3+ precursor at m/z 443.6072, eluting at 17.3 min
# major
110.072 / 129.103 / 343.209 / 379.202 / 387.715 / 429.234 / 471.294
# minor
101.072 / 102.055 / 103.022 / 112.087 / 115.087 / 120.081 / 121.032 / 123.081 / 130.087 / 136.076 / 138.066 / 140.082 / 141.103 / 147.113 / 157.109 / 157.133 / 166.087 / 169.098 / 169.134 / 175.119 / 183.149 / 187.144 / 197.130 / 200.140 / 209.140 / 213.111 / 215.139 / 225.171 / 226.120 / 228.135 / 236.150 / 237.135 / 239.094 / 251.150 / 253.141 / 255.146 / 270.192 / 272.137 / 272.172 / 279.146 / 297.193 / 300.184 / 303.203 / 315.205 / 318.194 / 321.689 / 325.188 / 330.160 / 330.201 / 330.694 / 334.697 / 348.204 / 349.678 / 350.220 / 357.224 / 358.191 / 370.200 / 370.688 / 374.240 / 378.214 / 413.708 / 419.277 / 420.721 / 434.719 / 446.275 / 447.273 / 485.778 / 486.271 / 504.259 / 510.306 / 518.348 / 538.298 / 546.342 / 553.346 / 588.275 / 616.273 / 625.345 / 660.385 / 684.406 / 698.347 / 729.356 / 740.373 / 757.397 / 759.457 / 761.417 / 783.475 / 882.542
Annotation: y1 +K = 147.113; y3 +GV = 303.203; y4 +A = 374.240; y5 +P = 471.294; y5(2+) = 236.150; y8 +GGV = 684.406; y9 +V = 783.475; y10 +V = 882.542; y11(2+) +H = 510.306; b2 +VP = 197.130; b4 +IH = 447.273; b5 +V = 546.342; b8 +VGG = 759.457; y1-18 = 129.103; y1-17 = 130.087; a2 = 169.134; a4 = 419.277; a5 = 518.348; PAG internal = 226.120; AGV internal = 228.135; GVPA internal = 325.188; PIH internal = 348.204; IHV internal = 350.220; imm(H) = 110.072
Possible identities:
#1 VPIHVVGGVPAGVK (confidence 99%)
Chemical formula: C62H105N17O15
Calculated monoisotopic mass: 1327.7976 Da
Mass error: +1.6 ppm
Backbone bonds with an ion: 10 of 13
Protein: Large ribosomal subunit protein bL25 (rplY, A0A0K2G7Z5)
Organism: Nitrospira moscoviensis
Observed mass: 1327.800 Da
Order not fixed by the main ion series: V1-P2, G12-V13

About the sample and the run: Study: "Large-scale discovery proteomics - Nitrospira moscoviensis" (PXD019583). The sample was sourced from Nitrospira moscoviensis. Deep discovery proteomics of the nitrite-oxidizing bacterium Nitrospira moscoviensis grown on nitrite in a membrane bioreactor, to confirm expression of a genome-scale metabolic model. A soluble/whole-cell protein digest was split into 8 high pH reversed-phase fractions, and a membrane protein fraction was digested with five protease schemes; each was injected in duplicate. Enzymatic digestion was performed using trypsin. The mass spectrometer was Q Exactive.